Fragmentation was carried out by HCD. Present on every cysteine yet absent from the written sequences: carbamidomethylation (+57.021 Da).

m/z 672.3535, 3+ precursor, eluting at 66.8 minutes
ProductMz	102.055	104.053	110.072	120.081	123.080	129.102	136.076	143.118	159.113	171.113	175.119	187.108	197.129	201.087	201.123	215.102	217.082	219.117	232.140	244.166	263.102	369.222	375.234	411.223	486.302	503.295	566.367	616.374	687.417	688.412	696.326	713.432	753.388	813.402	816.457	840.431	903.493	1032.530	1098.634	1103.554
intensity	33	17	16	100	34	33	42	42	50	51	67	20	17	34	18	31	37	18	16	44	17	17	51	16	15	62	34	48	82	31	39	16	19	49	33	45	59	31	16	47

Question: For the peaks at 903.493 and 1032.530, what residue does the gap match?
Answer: Spacing 129.037 -> glutamate (E), residue mass 129.043.

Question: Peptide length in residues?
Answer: Peptide length = 19 residues.

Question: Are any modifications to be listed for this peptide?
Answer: Nope.

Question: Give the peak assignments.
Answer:
ion	m/z
y1 +R	175.12
y3 +SL	375.23
y4 +Q	503.30
y5 +L	616.37
y6 +A	687.42
y7 +E	816.46
y8 +S	903.49
y9 +E	1032.53
y10 +A	1103.55
b2 +EA	201.09
b8	813.40
b7-H2O	696.33
a1	102.06
int VA-CO	143.12
int VA	171.11
int SL	201.12
int ES	217.08

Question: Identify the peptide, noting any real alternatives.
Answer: EASQGQLVVAESEALQSLR
Reliability: almost certain, 99%

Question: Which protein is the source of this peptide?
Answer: Mitogen-activated protein kinase kinase kinase 5 (MAP3K5, Q99683), residues 99 to 117.